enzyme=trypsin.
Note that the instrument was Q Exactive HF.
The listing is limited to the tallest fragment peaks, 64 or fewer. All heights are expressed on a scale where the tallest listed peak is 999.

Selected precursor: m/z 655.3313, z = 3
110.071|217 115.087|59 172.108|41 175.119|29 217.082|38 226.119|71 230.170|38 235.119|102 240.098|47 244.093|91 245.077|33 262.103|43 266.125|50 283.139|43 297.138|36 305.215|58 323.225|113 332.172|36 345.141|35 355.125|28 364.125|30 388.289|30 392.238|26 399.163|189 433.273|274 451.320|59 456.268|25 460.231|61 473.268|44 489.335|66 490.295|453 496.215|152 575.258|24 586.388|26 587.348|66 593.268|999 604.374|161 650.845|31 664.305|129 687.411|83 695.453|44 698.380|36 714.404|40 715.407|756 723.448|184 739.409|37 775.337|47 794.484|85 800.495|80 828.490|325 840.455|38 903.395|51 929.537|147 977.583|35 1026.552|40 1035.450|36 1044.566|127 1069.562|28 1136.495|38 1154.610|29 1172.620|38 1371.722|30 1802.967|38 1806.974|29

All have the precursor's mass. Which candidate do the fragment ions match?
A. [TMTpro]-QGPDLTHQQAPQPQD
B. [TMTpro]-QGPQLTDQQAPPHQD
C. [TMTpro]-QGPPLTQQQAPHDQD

B; [TMTpro]-QGPQLTDQQAPPHQD. How many b and y ions match? 5 for A, 17 for B and 4 for C.

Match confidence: very strong
Peaks accounted for:
- 110.071: imm(H)
- 217.082: internal TD
- 226.119: internal PQ
- 235.119: internal PH
- 240.098: y4-NH3++
- 244.093: y2-H2O
- 245.077: y2-NH3
- 262.103: y2
- 266.125: internal HQ
- 283.139: internal GPQ
- 297.138: y5++
- 305.215: whole tag
- 332.172: internal PPH
- 345.141: internal TDQ
- 399.163: y3
- 433.273: b1
- 460.231: internal PPHQ
- 473.268: b2-NH3
- 490.295: b2
- 496.215: y4
- 575.258: y5-H2O
- 587.348: b3
- 593.268: y5
- 664.305: y6
- 687.411: a4
- 698.380: b4-NH3
- 715.407: b4
- 775.337: y7-NH3
- 800.495: a5
- 828.490: b5
- 903.395: y8-NH3
- 929.537: b6
- 1026.552: b7-H2O
- 1035.450: y9
- 1044.566: b7
- 1136.495: y10
- 1154.610: b8-H2O
- 1172.620: b8
- 1371.722: b10